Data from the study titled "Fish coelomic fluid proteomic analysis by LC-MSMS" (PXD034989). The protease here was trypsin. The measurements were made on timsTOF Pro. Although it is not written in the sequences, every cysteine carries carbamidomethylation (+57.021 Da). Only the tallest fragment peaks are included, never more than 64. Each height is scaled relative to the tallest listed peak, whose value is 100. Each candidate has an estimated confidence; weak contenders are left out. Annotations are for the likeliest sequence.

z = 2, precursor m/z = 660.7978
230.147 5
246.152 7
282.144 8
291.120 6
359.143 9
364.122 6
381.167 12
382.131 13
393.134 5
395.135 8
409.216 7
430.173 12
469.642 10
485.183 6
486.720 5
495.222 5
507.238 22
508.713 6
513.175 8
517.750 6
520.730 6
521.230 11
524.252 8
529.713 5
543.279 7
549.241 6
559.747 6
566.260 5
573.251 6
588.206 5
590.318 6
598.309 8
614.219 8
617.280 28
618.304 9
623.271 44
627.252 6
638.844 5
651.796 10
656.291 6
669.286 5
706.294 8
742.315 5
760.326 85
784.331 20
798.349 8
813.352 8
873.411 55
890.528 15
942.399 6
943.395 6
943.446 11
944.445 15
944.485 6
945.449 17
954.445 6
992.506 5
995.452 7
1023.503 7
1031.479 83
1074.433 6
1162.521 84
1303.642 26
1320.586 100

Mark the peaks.
230.147 -> y2-18, 409.216 -> int SAIH, 430.173 -> b5-18, 507.238 -> y9-18^2, 513.175 -> int HDEM, 573.251 -> y10-17^2, 617.280 -> y11^2, 623.271 -> y5, 651.796 -> precursor-18^2, 742.315 -> y6-18, 760.326 -> y6, 813.352 -> b8, 873.411 -> y7, 942.399 -> b9, 943.395 -> b9 isotope, 944.445 -> y8, 945.449 -> y8 isotope, 1031.479 -> y9, 1162.521 -> y10, 1320.586 -> precursor

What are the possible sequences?
SAMSAIHDEMTK (confidence 99%)